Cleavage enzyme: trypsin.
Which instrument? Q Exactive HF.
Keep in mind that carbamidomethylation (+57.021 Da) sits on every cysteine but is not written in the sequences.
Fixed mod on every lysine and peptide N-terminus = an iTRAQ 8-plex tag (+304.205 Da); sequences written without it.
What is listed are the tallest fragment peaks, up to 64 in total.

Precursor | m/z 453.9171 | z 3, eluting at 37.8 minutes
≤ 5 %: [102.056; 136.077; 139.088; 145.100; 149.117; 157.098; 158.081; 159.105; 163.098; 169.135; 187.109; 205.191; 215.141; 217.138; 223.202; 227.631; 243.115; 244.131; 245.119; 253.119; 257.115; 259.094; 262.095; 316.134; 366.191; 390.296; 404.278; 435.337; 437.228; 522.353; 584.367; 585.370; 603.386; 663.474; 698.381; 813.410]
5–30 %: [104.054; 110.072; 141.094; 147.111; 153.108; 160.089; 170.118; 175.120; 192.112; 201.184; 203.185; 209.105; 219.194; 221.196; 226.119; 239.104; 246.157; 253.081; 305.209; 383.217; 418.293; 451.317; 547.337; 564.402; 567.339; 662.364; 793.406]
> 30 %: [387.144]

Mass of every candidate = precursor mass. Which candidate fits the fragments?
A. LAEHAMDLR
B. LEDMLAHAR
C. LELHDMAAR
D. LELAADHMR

Option: B; peptide: LEDMLAHAR. The number of matched b and y ions is 2 for A, 11 for B, 5 for C and 4 for D.

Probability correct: 99%
Fragment annotation:
immonium E 102.056
immonium M 104.054
immonium H 110.072
y1 175.120
y3^2 192.112
y4^2 227.631
y2 246.157
y3-17 366.191
y3 383.217
y4-17 437.228
b2 547.337
y5 567.339
b3 662.364
y6 698.381
b4 793.406
y7 813.410